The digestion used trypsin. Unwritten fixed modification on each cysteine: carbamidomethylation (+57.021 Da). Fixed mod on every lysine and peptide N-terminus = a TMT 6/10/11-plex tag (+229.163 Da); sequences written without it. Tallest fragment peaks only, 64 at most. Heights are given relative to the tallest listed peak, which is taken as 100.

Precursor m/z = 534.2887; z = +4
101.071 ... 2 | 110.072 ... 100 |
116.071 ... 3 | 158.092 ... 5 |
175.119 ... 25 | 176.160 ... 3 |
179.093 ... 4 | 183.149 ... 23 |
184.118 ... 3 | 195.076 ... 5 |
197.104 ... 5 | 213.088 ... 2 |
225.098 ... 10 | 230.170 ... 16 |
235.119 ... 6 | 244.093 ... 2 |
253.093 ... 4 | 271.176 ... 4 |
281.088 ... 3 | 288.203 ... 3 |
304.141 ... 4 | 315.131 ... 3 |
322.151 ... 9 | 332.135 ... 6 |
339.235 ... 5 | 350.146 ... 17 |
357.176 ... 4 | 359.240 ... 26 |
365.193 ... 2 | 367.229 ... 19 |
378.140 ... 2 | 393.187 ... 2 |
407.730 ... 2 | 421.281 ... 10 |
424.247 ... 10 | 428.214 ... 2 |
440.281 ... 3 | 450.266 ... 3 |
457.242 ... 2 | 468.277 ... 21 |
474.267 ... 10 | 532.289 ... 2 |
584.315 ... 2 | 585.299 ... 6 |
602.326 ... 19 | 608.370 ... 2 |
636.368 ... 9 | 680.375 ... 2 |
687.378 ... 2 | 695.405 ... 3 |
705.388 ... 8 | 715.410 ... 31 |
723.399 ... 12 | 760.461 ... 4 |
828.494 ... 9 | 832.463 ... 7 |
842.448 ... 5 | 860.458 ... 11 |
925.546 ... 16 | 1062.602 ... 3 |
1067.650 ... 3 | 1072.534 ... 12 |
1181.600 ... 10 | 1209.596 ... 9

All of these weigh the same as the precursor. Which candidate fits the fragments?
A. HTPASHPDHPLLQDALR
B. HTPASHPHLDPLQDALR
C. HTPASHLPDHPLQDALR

A, peptide HTPASHPDHPLLQDALR. Tally of matched b and y ions: 17 for A, 12 for B and 12 for C.

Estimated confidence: 99%
Assignments:
101.071 → imm Q
110.072 → imm H
158.092 → y1-NH3
175.119 → y1
184.118 → b1^2
197.104 → SH-CO internal
213.088 → PD internal
225.098 → SH internal
230.170 → intact tag
235.119 → HP internal
244.093 → QD internal
253.093 → DH internal
271.176 → y2-NH3
288.203 → y2
304.141 → SHP-H2O internal
315.131 → QDA internal
322.151 → SHP internal
339.235 → a1
350.146 → HPD internal
357.176 → LQD internal
359.240 → y3
367.229 → b1
393.187 → PASH internal
428.214 → LQDA internal
440.281 → a2
450.266 → b2-H2O
457.242 → y4-NH3
468.277 → b2
474.267 → y4
584.315 → y5-H2O
585.299 → y5-NH3
602.326 → y5
608.370 → a4
636.368 → b4
695.405 → a5
705.388 → b5-H2O
715.410 → y6
723.399 → b5
828.494 → y7
832.463 → a6
842.448 → b6-H2O
860.458 → b6
925.546 → y8
1062.602 → y9
1072.534 → b8
1181.600 → a9
1209.596 → b9